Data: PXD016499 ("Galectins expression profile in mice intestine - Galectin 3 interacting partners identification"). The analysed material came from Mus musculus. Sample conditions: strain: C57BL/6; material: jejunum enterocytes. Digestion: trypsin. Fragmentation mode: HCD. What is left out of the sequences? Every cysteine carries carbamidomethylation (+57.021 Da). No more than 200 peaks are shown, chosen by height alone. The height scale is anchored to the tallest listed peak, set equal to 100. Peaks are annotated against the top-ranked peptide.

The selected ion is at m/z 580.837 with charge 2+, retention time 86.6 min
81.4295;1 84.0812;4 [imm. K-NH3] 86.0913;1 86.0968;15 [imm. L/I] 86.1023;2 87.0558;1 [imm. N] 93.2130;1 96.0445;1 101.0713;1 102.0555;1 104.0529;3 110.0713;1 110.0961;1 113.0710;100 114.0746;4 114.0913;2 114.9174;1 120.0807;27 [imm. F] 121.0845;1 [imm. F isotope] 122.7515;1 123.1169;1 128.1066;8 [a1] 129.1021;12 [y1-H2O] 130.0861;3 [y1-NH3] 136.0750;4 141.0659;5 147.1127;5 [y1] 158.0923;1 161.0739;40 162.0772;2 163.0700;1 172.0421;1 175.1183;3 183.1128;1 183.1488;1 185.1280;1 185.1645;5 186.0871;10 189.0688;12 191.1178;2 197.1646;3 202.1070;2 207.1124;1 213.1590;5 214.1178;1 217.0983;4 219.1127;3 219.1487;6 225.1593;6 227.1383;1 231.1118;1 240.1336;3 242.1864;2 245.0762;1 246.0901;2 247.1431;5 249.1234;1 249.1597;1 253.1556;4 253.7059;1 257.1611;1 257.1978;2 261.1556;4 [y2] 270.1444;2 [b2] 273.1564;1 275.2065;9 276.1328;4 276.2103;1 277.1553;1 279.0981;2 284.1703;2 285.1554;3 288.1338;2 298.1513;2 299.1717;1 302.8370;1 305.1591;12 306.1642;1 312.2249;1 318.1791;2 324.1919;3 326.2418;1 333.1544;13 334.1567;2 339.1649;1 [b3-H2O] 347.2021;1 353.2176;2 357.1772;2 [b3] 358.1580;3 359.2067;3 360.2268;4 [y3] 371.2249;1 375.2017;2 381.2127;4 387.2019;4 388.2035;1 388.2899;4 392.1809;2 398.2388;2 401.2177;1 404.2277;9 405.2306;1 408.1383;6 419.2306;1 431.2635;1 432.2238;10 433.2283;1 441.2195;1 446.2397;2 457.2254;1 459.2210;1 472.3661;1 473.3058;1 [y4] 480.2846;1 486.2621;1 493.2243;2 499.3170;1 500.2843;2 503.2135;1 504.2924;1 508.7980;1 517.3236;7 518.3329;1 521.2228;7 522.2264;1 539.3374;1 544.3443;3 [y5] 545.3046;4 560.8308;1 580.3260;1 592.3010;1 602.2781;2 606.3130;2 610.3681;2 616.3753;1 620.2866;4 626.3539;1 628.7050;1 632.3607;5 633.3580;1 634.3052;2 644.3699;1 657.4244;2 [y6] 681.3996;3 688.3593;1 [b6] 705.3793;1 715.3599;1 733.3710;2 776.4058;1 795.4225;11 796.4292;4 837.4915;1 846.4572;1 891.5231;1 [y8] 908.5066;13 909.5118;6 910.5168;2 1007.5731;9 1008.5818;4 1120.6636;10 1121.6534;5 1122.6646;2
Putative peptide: [+42.0106]-LNSFIALVNK (confidence 0.40)
Neutral mass: 1159.659 Da